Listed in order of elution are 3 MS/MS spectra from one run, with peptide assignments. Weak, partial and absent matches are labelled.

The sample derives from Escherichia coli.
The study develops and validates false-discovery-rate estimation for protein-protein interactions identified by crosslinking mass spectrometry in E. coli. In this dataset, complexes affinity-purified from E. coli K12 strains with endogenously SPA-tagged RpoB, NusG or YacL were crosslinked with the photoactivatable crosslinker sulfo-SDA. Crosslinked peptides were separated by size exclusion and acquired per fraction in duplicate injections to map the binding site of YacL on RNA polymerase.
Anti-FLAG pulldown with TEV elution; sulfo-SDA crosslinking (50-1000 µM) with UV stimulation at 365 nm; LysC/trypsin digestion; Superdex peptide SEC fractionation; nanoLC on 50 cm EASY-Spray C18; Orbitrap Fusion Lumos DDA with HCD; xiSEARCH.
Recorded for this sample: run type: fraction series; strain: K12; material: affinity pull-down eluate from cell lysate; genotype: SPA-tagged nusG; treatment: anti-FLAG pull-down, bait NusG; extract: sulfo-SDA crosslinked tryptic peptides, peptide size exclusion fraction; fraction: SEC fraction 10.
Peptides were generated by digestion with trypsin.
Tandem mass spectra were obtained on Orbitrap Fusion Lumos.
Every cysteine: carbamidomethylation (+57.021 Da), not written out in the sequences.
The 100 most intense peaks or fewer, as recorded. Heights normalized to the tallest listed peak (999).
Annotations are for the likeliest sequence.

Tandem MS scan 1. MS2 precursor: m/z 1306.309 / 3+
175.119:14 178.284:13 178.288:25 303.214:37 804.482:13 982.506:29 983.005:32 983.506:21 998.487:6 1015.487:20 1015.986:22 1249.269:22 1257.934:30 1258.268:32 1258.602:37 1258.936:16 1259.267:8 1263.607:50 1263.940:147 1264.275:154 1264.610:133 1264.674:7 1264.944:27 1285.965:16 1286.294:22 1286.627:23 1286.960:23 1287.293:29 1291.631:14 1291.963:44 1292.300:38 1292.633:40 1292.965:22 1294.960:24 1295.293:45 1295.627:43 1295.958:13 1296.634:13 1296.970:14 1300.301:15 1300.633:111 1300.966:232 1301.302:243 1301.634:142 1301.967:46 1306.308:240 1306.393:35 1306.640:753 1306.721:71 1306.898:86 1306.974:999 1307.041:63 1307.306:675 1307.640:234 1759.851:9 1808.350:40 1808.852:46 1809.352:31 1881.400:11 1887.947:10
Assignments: nothing assigned
Peptide: unknown

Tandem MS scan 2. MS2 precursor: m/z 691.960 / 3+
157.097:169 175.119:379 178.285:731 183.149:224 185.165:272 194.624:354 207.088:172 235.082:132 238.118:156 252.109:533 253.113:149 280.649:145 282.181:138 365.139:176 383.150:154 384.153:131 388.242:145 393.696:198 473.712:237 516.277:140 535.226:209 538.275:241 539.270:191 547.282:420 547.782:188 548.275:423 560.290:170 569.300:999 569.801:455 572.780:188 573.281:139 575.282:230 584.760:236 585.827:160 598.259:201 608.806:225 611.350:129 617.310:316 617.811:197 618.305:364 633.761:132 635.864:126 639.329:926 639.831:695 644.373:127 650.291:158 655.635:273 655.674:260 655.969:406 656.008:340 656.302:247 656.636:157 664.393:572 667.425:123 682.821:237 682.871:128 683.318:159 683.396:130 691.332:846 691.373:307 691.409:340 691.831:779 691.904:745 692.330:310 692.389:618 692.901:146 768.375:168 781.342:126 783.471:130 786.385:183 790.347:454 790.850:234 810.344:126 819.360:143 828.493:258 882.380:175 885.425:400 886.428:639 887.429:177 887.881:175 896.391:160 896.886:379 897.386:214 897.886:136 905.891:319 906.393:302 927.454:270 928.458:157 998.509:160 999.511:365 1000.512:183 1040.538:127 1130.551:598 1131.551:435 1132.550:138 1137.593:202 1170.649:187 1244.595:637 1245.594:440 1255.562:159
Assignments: nothing assigned
Peptide: unknown

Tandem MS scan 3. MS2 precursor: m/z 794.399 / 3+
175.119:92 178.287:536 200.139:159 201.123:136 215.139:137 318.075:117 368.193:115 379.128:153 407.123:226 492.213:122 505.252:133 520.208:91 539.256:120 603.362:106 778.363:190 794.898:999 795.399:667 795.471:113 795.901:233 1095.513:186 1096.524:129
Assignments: nothing assigned
Peptide: unknown